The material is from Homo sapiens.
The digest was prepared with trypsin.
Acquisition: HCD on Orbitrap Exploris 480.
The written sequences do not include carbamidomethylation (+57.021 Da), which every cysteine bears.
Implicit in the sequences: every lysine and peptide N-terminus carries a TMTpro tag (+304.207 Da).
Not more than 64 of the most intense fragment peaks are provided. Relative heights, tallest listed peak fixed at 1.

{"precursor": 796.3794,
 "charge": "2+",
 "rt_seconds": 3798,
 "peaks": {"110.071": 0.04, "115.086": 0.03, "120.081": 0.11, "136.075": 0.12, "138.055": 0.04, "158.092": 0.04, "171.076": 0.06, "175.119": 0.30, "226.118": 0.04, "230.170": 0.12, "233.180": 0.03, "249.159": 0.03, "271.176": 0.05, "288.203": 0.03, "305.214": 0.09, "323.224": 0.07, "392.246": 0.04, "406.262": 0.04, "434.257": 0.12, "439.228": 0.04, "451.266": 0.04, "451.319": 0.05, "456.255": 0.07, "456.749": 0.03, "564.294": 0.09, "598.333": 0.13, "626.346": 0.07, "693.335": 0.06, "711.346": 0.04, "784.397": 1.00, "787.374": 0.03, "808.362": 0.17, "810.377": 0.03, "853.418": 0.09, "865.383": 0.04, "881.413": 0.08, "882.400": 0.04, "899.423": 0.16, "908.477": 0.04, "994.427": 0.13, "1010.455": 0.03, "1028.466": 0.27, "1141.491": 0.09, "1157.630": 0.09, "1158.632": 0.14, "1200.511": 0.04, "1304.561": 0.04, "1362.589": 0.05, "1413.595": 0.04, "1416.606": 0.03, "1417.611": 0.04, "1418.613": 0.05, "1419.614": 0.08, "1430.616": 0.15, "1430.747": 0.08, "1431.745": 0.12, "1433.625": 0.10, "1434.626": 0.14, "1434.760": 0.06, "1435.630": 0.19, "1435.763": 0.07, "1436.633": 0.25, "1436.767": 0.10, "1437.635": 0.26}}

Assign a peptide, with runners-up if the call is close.
* SGN[+0.9840]EN[+0.9840]GEFYLR [high, 98%]

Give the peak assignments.
y6 = 784.397; y1 = 175.119; y8 = 1028.466; b5 = 808.362; y7 = 899.423; y4 = 598.333; b7 = 994.427; immonium Y = 136.075; immonium F = 120.081; b3 = 564.294; intact tag = 305.214; b8 = 1141.491; y7-H2O = 881.413; b4 = 693.335; y2-NH3 = 271.176; y1-NH3 = 158.092; y10 = 1200.511; b1 = 392.246; b6 = 865.383; b9 = 1304.561; y3 = 451.266; y7-NH3 = 882.400; y8-H2O = 1010.455; y2 = 288.203; p-H2O²⁺ = 787.374